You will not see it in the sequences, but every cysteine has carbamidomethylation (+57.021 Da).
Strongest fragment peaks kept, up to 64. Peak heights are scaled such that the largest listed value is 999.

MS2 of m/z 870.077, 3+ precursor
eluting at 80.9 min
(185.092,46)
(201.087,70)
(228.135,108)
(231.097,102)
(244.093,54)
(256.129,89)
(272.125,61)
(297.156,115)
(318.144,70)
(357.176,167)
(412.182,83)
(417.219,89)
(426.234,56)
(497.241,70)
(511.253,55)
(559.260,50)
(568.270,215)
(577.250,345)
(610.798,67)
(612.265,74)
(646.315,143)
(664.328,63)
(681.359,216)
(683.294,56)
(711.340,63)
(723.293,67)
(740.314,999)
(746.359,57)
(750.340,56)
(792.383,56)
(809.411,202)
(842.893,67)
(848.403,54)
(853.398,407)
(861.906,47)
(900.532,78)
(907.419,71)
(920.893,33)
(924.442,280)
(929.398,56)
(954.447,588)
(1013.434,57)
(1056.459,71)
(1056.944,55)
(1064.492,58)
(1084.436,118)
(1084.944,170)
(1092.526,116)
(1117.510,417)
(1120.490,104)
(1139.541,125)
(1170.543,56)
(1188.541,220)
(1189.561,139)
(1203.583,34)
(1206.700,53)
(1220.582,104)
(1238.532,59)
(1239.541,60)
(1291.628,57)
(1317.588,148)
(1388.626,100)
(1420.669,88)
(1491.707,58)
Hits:
1) LNEPNIQDPAQAEAYTIYCQNR, 0.99
Protein: SUMO-conjugating enzyme UBC9 (UBE2I, P63279)
Position in protein: 120-141
Stretches of unproven order: L1-N2, P4-N5, P9-A10, Q20-R22
Peak identities:
(185.092,46) "n/a"
(201.087,70) "internal AE"
(228.135,108) "b2"
(231.097,102) "n/a"
(244.093,54) "internal NE"
(256.129,89) "n/a"
(272.125,61) "internal AEA"
(297.156,115) "internal PAQ"
(318.144,70) "n/a"
(357.176,167) "b3"
(412.182,83) "internal QDPA"
(417.219,89) "y3"
(426.234,56) "n/a"
(497.241,70) "n/a"
(511.253,55) "n/a"
(559.260,50) "y8 2+"
(568.270,215) "b5"
(577.250,345) "y4"
(610.798,67) "n/a"
(612.265,74) "n/a"
(646.315,143) "n/a"
(664.328,63) "b6-NH3"
(681.359,216) "b6"
(683.294,56) "n/a"
(711.340,63) "n/a"
(723.293,67) "y5-NH3"
(740.314,999) "y5"
(746.359,57) "n/a"
(750.340,56) "y12-NH3 2+"
(792.383,56) "b7-NH3"
(809.411,202) "b7"
(842.893,67) "y14 2+"
(848.403,54) "n/a"
(853.398,407) "y6"
(861.906,47) "n/a"
(900.532,78) "n/a"
(907.419,71) "b8-NH3"
(920.893,33) "n/a"
(924.442,280) "b8"
(929.398,56) "n/a"
(954.447,588) "y7"
(1013.434,57) "n/a"
(1056.459,71) "n/a"
(1056.944,55) "n/a"
(1064.492,58) "n/a"
(1084.436,118) "n/a"
(1084.944,170) "n/a"
(1092.526,116) "b10"
(1117.510,417) "y8"
(1120.490,104) "n/a"
(1139.541,125) "n/a"
(1170.543,56) "y9-H2O"
(1188.541,220) "y9"
(1189.561,139) "n/a"
(1203.583,34) "n/a"
(1206.700,53) "n/a"
(1220.582,104) "b11"
(1238.532,59) "n/a"
(1239.541,60) "n/a"
(1291.628,57) "b12"
(1317.588,148) "y10"
(1388.626,100) "y11"
(1420.669,88) "b13"
(1491.707,58) "b14"

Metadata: Origin (species): Homo sapiens. The sample: strain: U2OS; treatment: untreated; time: 0 h; extract: His10-SUMO-2 conjugate purification (denaturing). The experiment used HCD for fragmentation.